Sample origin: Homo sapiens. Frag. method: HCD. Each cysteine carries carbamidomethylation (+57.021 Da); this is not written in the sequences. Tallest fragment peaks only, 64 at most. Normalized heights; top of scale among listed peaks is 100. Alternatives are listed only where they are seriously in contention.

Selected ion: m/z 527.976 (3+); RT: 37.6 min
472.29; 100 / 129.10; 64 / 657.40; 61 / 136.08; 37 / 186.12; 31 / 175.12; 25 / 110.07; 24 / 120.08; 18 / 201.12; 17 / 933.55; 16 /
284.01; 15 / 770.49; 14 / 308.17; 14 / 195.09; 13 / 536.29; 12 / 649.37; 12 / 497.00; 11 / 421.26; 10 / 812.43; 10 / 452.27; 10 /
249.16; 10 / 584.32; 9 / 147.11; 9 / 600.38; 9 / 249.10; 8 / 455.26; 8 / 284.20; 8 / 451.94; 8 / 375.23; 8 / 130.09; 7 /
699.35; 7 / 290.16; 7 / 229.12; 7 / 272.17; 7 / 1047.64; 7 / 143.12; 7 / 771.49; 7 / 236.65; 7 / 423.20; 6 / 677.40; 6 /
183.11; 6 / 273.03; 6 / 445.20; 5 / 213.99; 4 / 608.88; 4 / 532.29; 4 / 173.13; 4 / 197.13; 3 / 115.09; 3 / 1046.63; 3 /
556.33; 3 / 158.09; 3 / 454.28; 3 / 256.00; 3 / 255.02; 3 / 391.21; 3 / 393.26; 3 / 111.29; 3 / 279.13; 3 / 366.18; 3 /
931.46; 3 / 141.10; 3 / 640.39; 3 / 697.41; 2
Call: VEHGIIYIGKPSLR
Estimated probability: 0.99
Modifications: none; Chemical formula: C73H120N20O19; Calculated monoisotopic mass: 1580.9039 Da; Matched intensity: 66%; Protein: Calcium uptake protein 2, mitochondrial (MICU2, Q8IYU8); Order not fixed by the main ion series: V1-E2, S12-L13
Fragment ions:
m/z 472.29: y4
m/z 657.40: y6
m/z 136.08: Imm-Y
m/z 186.12: GK internal
m/z 175.12: y1
m/z 110.07: Imm-H
m/z 201.12: a2
m/z 933.55: y8
m/z 770.49: y7
m/z 308.17: HGI internal
m/z 195.09: HG internal
m/z 536.29: b5
m/z 649.37: b6
m/z 421.26: HGII internal
m/z 812.43: b7
m/z 452.27: y12^3+ M+1
m/z 600.38: y5
m/z 455.26: y4-NH3
m/z 284.20: GII internal
m/z 451.94: y12^3+
m/z 375.23: y3
m/z 229.12: b2
m/z 236.65: y4^2+
m/z 423.20: b4
m/z 677.40: y12^2+
m/z 608.88: y11^2+
m/z 1046.63: y9
m/z 158.09: y1-NH3
m/z 454.28: y4-H2O
m/z 366.18: b3
m/z 640.39: y6-NH3